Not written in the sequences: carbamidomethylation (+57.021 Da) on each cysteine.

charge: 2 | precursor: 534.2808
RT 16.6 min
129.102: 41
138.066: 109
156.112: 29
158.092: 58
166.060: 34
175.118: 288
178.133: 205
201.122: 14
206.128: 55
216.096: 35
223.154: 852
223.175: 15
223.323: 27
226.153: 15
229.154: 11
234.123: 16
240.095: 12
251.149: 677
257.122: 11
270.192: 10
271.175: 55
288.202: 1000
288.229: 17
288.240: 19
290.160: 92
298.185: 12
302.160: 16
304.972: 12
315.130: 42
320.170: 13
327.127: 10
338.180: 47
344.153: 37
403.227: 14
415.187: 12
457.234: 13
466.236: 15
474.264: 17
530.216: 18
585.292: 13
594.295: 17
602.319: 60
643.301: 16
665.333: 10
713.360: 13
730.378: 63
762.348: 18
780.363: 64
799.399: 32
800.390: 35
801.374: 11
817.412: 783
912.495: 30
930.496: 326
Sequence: HLSQQADLR
Conf.: near certain
Modified residues: none; Monoisotopic mass: 1066.5520 Da; Precursor mass error: -4.6 ppm; Cleavages seen: 8 of 8; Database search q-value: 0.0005; Protein match: Dolichyl-diphosphooligosaccharide--protein glycosyltransferase subunit 2 (Rpn2, Q9DBG6); Organism: Mus musculus; Precursor neutral mass: 1066.547 Da; Specificity: one end was not made by the enzyme
Labelled peaks: 288.202 (y2), 223.154 (a2), 817.412 (y7), 251.149 (b2), 930.496 (y8), 175.118 (y1), 780.363 (b7), 730.378 (y6), 602.319 (y5), 158.092 (y1-NH3), 271.175 (y2-NH3), 338.180 (b3), 315.130 (int. QAD), 344.153 (int. SQQ), 216.096 (int. SQ), 800.390 (y7-NH3), 799.399 (y7-H2O), 912.495 (y8-H2O), 762.348 (b7-H2O), 474.264 (y4), 594.295 (b5), 466.236 (b4), 403.227 (y3), 201.122 (int. LS), 320.170 (b3-H2O), 457.234 (y4-NH3), 585.292 (y5-NH3), 713.360 (y6-NH3), 257.122 (int. QQ), 665.333 (b6), 270.192 (y2-H2O)

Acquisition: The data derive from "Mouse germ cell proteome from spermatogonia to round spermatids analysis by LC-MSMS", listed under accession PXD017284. The sample originates from Mus musculus. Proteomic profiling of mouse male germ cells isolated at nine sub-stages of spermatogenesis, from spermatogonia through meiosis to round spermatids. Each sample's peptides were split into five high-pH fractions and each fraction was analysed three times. Conditions of this sample: material: male germ cells; fraction: fraction 4. Protease used: trypsin. Instrument: Q Exactive HF; fragmentation: HCD.